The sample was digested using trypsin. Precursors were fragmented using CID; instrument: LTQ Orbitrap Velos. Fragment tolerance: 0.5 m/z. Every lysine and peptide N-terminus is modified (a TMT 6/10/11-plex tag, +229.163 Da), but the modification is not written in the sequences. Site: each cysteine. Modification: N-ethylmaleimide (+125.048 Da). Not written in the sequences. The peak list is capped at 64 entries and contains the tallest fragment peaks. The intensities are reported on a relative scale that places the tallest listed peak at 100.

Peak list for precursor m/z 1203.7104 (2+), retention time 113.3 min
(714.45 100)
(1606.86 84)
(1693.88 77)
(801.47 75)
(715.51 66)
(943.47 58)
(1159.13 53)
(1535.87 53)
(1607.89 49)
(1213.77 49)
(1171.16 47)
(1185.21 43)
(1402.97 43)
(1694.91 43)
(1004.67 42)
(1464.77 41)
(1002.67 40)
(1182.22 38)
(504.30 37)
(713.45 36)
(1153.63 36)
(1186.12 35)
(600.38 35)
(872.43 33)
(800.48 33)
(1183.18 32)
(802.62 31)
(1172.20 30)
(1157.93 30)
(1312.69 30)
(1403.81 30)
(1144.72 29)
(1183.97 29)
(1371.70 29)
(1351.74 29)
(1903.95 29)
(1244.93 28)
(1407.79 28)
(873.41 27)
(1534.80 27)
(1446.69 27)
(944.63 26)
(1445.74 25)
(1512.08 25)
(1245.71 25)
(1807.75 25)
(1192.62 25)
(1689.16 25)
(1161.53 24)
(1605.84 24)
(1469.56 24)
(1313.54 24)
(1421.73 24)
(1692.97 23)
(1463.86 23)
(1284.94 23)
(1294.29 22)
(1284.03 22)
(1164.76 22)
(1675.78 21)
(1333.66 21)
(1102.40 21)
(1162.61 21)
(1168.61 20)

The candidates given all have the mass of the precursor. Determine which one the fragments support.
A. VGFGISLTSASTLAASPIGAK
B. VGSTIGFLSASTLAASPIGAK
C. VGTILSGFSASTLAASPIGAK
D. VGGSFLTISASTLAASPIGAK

VGTILSGFSASTLAASPIGAK, listed as C. In terms of matched b and y ions, the counts are 14 for A, 14 for B, 19 for C and 14 for D.

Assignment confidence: confident, 99%
Peaks accounted for: y5 at 714.45 | y15 at 1606.86 | y16 at 1693.88 | y6 at 801.47 | y8 at 943.47 | y15 13C at 1607.89 | y13 at 1402.97 | y16 13C at 1694.91 | b8 at 1004.67 | y3 at 504.30 | b5 at 713.45 | b4 at 600.38 | y7 at 872.43 | b6 at 800.48 | y6 13C at 802.62 | y13 13C at 1403.81 | b10-H2O at 1144.72 | b14 at 1534.80 | y8 13C at 944.63 | b13-H2O at 1445.74 | b15 at 1605.84 | b16 at 1692.97 | b13 at 1463.86